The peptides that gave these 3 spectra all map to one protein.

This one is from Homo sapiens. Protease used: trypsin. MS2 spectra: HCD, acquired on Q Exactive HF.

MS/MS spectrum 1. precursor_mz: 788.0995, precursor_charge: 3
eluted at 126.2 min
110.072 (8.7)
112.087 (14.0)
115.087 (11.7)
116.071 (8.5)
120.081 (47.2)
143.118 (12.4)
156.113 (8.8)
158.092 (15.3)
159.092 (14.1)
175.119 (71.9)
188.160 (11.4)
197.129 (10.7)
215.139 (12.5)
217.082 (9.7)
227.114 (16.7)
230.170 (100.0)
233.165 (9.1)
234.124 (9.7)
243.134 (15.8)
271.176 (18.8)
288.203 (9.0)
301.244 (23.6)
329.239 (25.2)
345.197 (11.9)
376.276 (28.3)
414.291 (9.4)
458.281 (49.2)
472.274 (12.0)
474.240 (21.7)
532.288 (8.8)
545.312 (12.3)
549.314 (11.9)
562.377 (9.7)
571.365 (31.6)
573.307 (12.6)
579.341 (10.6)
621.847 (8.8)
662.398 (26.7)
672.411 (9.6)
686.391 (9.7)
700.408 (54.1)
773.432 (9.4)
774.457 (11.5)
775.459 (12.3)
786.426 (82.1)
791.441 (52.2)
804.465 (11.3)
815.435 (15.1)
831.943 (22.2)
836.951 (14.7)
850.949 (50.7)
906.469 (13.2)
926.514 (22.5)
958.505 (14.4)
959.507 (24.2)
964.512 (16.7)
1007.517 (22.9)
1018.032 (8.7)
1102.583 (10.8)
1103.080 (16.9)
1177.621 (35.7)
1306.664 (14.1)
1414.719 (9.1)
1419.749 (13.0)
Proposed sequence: (tmt)-VELESRLEGLTDEINFLR - 99%
Annotated peaks:
110.072 (8.7) unassigned
112.087 (14.0) imm R-NH3
115.087 (11.7) unassigned
116.071 (8.5) unassigned
120.081 (47.2) imm F
143.118 (12.4) unassigned
156.113 (8.8) unassigned
158.092 (15.3) y1-NH3
159.092 (14.1) unassigned
175.119 (71.9) y1
188.160 (11.4) unassigned
197.129 (10.7) int LT-H2O
215.139 (12.5) int LT
217.082 (9.7) int ES
227.114 (16.7) unassigned
230.170 (100.0) whole tag
233.165 (9.1) unassigned
234.124 (9.7) unassigned
243.134 (15.8) int EL
271.176 (18.8) y2-NH3
288.203 (9.0) y2
301.244 (23.6) a1
329.239 (25.2) b1
345.197 (11.9) unassigned
376.276 (28.3) unassigned
414.291 (9.4) unassigned
458.281 (49.2) b2
472.274 (12.0) b6²⁺
474.240 (21.7) unassigned
532.288 (8.8) y4-NH3
545.312 (12.3) unassigned
549.314 (11.9) y4
562.377 (9.7) unassigned
571.365 (31.6) b3
573.307 (12.6) unassigned
579.341 (10.6) unassigned
621.847 (8.8) b9²⁺
662.398 (26.7) y5
672.411 (9.6) a4
686.391 (9.7) unassigned
700.408 (54.1) b4
773.432 (9.4) y6-H2O
774.457 (11.5) unassigned
775.459 (12.3) unassigned
786.426 (82.1) b12²⁺
791.441 (52.2) y6
804.465 (11.3) unassigned
815.435 (15.1) unassigned
831.943 (22.2) y14²⁺
836.951 (14.7) unassigned
850.949 (50.7) b13²⁺
906.469 (13.2) y7
926.514 (22.5) b6-NH3
958.505 (14.4) unassigned
959.507 (24.2) unassigned
964.512 (16.7) b15²⁺
1007.517 (22.9) y8
1018.032 (8.7) unassigned
1102.583 (10.8) y9-H2O
1103.080 (16.9) unassigned
1177.621 (35.7) y10
1306.664 (14.1) y11
1414.719 (9.1) unassigned
1419.749 (13.0) y12

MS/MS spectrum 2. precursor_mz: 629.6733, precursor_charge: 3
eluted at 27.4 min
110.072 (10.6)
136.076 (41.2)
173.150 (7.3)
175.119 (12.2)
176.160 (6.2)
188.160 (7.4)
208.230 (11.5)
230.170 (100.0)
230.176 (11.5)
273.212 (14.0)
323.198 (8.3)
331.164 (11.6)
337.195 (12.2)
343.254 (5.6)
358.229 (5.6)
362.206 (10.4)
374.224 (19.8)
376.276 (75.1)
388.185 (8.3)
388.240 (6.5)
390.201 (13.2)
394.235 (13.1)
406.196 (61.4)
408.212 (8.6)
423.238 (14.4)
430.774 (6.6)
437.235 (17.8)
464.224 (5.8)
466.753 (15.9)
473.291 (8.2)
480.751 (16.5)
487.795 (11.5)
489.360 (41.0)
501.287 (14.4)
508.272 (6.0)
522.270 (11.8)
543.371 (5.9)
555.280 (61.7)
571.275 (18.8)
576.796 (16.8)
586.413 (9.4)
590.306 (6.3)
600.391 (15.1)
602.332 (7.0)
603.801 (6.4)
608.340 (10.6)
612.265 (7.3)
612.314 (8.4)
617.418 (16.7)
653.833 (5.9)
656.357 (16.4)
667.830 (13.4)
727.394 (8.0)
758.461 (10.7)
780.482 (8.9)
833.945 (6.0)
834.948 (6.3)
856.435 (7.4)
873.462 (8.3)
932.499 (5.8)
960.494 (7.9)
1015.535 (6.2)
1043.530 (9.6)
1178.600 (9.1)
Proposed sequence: (tmt)-SRAEAESM(ox)YQIK(tmt) - 98%
Annotated peaks:
110.072 (10.6) unassigned
136.076 (41.2) imm Y
173.150 (7.3) unassigned
175.119 (12.2) unassigned
176.160 (6.2) unassigned
188.160 (7.4) unassigned
208.230 (11.5) unassigned
230.170 (100.0) whole tag
230.176 (11.5) unassigned
273.212 (14.0) unassigned
323.198 (8.3) unassigned
331.164 (11.6) unassigned
337.195 (12.2) b4²⁺
343.254 (5.6) unassigned
358.229 (5.6) unassigned
362.206 (10.4) unassigned
374.224 (19.8) unassigned
376.276 (75.1) y1
388.185 (8.3) unassigned
388.240 (6.5) unassigned
390.201 (13.2) unassigned
394.235 (13.1) unassigned
406.196 (61.4) unassigned
408.212 (8.6) unassigned
423.238 (14.4) unassigned
430.774 (6.6) unassigned
437.235 (17.8) b6²⁺
464.224 (5.8) unassigned
466.753 (15.9) unassigned
473.291 (8.2) unassigned
480.751 (16.5) b7²⁺
487.795 (11.5) unassigned
489.360 (41.0) y2
501.287 (14.4) unassigned
508.272 (6.0) unassigned
522.270 (11.8) unassigned
543.371 (5.9) unassigned
555.280 (61.7) unassigned
571.275 (18.8) unassigned
576.796 (16.8) unassigned
586.413 (9.4) unassigned
590.306 (6.3) unassigned
600.391 (15.1) y3-NH3
602.332 (7.0) unassigned
603.801 (6.4) unassigned
608.340 (10.6) parent-CH4SO³⁺
612.265 (7.3) unassigned
612.314 (8.4) unassigned
617.418 (16.7) y3
653.833 (5.9) unassigned
656.357 (16.4) b4-NH3
667.830 (13.4) unassigned
727.394 (8.0) b5-NH3
758.461 (10.7) unassigned
780.482 (8.9) y4
833.945 (6.0) unassigned
834.948 (6.3) unassigned
856.435 (7.4) b6-NH3
873.462 (8.3) b6
932.499 (5.8) a7
960.494 (7.9) b7
1015.535 (6.2) unassigned
1043.530 (9.6) b8-CH4SO
1178.600 (9.1) unassigned

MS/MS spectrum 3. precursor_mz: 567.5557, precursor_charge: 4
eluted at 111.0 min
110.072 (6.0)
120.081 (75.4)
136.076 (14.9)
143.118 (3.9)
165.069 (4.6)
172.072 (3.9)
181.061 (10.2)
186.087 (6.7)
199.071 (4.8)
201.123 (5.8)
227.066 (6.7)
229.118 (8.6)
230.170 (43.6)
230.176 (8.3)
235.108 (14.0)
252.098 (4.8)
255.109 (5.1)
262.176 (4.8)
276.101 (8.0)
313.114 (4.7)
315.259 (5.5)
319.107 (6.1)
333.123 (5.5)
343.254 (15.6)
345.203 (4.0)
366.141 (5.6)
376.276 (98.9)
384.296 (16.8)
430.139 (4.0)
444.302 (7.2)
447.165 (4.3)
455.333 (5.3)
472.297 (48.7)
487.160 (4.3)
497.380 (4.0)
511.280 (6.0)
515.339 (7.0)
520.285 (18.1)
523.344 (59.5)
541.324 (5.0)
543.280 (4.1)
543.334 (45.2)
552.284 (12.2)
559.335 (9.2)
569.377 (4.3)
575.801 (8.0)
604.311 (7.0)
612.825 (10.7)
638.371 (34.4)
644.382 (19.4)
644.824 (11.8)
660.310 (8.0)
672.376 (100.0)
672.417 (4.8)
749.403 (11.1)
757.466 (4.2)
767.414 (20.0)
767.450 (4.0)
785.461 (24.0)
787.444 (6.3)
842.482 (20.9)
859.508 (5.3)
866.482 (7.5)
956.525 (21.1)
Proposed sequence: (tmt)-LEAELGNM(ox)QGLVEDFK(tmt) - 99%
Annotated peaks:
110.072 (6.0) unassigned
120.081 (75.4) imm F
136.076 (14.9) unassigned
143.118 (3.9) unassigned
165.069 (4.6) unassigned
172.072 (3.9) int GN
181.061 (10.2) unassigned
186.087 (6.7) int QG
199.071 (4.8) unassigned
201.123 (5.8) int VE-CO
227.066 (6.7) unassigned
229.118 (8.6) int VE
230.170 (43.6) whole tag
230.176 (8.3) unassigned
235.108 (14.0) unassigned
252.098 (4.8) unassigned
255.109 (5.1) unassigned
262.176 (4.8) y2²⁺
276.101 (8.0) int M(ox)Q
313.114 (4.7) unassigned
315.259 (5.5) a1
319.107 (6.1) int GNM(ox)
333.123 (5.5) int M(ox)QG
343.254 (15.6) b1
345.203 (4.0) unassigned
366.141 (5.6) unassigned
376.276 (98.9) y1
384.296 (16.8) unassigned
430.139 (4.0) unassigned
444.302 (7.2) a2
447.165 (4.3) int GNM(ox)Q
455.333 (5.3) unassigned
472.297 (48.7) b2
487.160 (4.3) unassigned
497.380 (4.0) unassigned
511.280 (6.0) unassigned
515.339 (7.0) a3
520.285 (18.1) unassigned
523.344 (59.5) y2
541.324 (5.0) unassigned
543.280 (4.1) unassigned
543.334 (45.2) b3
552.284 (12.2) unassigned
559.335 (9.2) unassigned
569.377 (4.3) unassigned
575.801 (8.0) unassigned
604.311 (7.0) unassigned
612.825 (10.7) unassigned
638.371 (34.4) y3
644.382 (19.4) a4
644.824 (11.8) unassigned
660.310 (8.0) unassigned
672.376 (100.0) b4
672.417 (4.8) unassigned
749.403 (11.1) y4-H2O
757.466 (4.2) a5
767.414 (20.0) y4
767.450 (4.0) b5-H2O
785.461 (24.0) b5
787.444 (6.3) unassigned
842.482 (20.9) b6
859.508 (5.3) unassigned
866.482 (7.5) y5
956.525 (21.1) b7

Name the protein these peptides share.
Keratin, type II cytoskeletal 8 (KRT8, P05787).

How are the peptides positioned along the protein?
LEAELGNMQGLVEDFK (161-176), VELESRLEGLTDEINFLR (208-225), SRAEAESMYQIK (274-285).

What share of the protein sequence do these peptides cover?
46 of its 483 residues (10%).